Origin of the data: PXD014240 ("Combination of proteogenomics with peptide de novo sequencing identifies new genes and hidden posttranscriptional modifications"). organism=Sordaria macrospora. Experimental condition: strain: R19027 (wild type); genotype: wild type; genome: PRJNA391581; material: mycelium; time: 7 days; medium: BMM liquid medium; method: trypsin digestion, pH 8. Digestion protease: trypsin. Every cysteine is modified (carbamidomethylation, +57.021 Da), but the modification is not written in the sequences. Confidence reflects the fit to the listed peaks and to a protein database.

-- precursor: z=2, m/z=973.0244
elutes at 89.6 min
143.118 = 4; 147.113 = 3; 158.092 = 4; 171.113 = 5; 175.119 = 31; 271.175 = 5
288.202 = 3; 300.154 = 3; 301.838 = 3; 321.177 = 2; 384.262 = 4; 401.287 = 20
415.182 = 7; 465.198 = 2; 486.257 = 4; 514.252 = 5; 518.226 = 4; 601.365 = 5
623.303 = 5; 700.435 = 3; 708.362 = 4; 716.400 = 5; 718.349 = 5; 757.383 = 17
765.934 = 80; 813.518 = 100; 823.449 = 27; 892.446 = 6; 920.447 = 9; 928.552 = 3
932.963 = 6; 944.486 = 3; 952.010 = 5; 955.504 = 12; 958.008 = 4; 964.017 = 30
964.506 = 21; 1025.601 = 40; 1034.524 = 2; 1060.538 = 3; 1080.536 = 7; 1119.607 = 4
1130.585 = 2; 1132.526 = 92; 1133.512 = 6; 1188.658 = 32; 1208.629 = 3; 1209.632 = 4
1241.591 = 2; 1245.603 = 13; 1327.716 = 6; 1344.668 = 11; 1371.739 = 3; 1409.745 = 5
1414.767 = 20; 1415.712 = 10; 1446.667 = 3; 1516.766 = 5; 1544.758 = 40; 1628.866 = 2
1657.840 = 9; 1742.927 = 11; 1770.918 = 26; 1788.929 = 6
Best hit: GLEDVSRYPDLVAELLR (confidence 99%)
Modifications: none
Molecular formula: C86H141N23O28
Bond coverage: 14 of 16
Identified fragments: a2 at 143.118, y1-NH3 at 158.092, b2 at 171.113, y1 at 175.119, y2-NH3 at 271.175, y2 at 288.202, b3 at 300.154, y3-NH3 at 384.262, y3 at 401.287, b4 at 415.182, a5 at 486.257, b5 at 514.252, y5 at 601.365, b11²⁺ at 623.303, y6 at 700.435, b13²⁺ at 708.362, y12²⁺ at 716.400, b7 at 757.383, y13²⁺ at 765.934, y7 at 813.518, y14²⁺ at 823.449, a8 at 892.446, b8 at 920.447, y8 at 928.552, prec-H2O²⁺ at 964.017, prec-NH3²⁺ at 964.506, y9 at 1025.601, b10 at 1132.526, y10 at 1188.658, b11 at 1245.603, b12 at 1344.668, y12-NH3 at 1414.767, b13 at 1415.712, a14 at 1516.766, b14 at 1544.758, y14-NH3 at 1628.866, b15 at 1657.840, a16 at 1742.927, b16 at 1770.918